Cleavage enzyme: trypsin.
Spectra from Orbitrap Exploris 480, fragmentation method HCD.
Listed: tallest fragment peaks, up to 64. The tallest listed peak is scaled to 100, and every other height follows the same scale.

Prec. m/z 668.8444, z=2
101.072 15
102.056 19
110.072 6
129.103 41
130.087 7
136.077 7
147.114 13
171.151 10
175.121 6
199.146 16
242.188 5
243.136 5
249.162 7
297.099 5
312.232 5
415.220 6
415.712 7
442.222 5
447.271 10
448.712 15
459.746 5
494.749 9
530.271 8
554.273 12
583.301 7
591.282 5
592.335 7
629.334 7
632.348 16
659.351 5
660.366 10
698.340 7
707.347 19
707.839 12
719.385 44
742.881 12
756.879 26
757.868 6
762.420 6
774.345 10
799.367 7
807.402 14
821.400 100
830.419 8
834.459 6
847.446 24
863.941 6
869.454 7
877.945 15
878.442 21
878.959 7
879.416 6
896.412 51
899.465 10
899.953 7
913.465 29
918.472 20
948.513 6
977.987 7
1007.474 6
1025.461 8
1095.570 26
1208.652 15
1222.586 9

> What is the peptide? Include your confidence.
VVLEPM[Oxidation]NPHER, highly likely, 95%

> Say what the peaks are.
896.412 [y_7], 878.442 [b_8-H2O], 102.056 [Imm-E], 199.146 [b_2], 448.712 [y_7^2+], 171.151 [a_2], 1025.461 [y_8], 799.367 [y_6], 175.121 [y_1], 110.072 [Imm-H], 312.232 [b_3]
Another precursor seems to contribute: NGRTETDGRPELSVEIAQSGQSGRK/4 at m/z 668.84, with 147.114 [y_1], 447.271 [y_4], 719.385 [y_7], 774.345 [b_7], 847.446 [y_8]